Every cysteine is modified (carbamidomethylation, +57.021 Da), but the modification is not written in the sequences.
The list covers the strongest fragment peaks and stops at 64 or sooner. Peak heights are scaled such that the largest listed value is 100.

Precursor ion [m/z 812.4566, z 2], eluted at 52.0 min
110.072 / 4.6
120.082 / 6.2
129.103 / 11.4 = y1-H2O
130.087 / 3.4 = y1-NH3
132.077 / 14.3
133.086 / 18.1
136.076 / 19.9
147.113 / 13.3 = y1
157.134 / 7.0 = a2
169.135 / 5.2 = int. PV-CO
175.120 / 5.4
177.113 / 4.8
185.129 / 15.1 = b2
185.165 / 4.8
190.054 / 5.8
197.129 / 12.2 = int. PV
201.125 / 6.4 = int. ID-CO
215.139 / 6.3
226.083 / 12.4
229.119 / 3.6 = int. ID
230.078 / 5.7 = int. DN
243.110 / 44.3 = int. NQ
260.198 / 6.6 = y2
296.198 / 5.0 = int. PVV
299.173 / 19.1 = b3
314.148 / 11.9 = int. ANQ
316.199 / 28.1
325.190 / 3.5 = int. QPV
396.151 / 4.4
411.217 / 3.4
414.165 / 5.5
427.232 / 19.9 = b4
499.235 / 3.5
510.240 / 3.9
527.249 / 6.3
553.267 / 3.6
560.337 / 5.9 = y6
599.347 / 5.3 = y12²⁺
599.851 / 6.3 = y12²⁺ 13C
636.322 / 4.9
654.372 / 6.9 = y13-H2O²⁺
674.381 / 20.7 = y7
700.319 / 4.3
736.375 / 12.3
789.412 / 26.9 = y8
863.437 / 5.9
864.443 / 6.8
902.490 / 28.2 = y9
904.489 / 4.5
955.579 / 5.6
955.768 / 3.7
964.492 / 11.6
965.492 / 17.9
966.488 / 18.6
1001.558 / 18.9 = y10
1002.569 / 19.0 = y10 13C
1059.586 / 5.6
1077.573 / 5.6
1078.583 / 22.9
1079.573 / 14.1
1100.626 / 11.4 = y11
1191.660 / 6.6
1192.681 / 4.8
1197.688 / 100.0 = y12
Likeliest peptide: IANQPVVIDNGSGVIK (99%)
PTMs: none
Precursor error: -0.3 ppm
Intensity explained: 58%
Bonds covered: 11 of 15
Order not shown by the fragments: I1-A2, G11-V14

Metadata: organism=Homo sapiens. Method used for fragmentation: HCD.